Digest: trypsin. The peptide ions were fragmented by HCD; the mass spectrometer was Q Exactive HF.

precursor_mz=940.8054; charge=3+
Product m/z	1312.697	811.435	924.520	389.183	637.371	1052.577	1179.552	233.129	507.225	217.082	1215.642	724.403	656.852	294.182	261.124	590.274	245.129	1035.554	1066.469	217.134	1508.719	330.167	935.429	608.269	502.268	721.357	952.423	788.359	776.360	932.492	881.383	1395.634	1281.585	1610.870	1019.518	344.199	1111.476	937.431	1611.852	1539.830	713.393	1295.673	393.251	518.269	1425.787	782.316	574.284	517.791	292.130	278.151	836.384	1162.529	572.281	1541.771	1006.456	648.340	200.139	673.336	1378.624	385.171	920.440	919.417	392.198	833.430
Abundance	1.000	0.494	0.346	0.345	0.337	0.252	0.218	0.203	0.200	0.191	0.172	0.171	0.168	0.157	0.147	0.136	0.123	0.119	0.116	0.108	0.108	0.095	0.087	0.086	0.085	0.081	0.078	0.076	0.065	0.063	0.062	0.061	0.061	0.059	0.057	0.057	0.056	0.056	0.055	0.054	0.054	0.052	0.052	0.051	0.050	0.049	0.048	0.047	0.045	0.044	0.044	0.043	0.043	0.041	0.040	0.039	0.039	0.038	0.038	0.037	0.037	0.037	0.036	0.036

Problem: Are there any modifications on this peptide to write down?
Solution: Yes - propionamide on C9.

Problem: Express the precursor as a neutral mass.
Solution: Applying (m/z − 1.00728) × 3 yields 2819.394 Da.

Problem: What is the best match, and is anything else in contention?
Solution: TDLPFFDTC[Propionamide]VANLPYQISSPFVFK - high

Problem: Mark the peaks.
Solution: [(294.182, "y2"), (393.251, "y3"), (637.371, "y5"), (724.403, "y6"), (811.435, "y7"), (924.520, "y8"), (1052.577, "y9"), (1215.642, "y10"), (1312.697, "y11"), (656.852, "y11(2+)"), (1425.787, "y12"), (713.393, "y12(2+)"), (1539.830, "y13"), (1610.870, "y14"), (217.082, "b2"), (330.167, "b3"), (574.284, "b5"), (721.357, "b6"), (836.384, "b7"), (937.431, "b8"), (1111.476, "b9"), (1281.585, "b11"), (1395.634, "b12"), (1508.719, "b13"), (1035.554, "y9-NH3"), (517.791, "y9-H2O(2+)"), (1295.673, "y11-NH3"), (648.340, "y11-NH3(2+)"), (919.417, "b8-H2O"), (217.134, "internal-PF-CO"), (233.129, "internal-PY-CO"), (245.129, "internal-PF"), (261.124, "internal-PY"), (292.130, "internal-YQ"), (344.199, "internal-PFV"), (389.183, "internal-PYQ"), (392.198, "internal-PFF"), (502.268, "internal-LPYQ"), (507.225, "internal-PFFD"), (608.269, "internal-PFFDT"), (782.316, "internal-PFFDTC[Propionamide]")]

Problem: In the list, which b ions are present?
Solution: b2, b3, b5, b6, b7, b8, b9, b11, b12 and b13.

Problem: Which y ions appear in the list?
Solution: y2, y3, y5, y6, y7, y8, y9, y10, y11, y12, y13 and y14.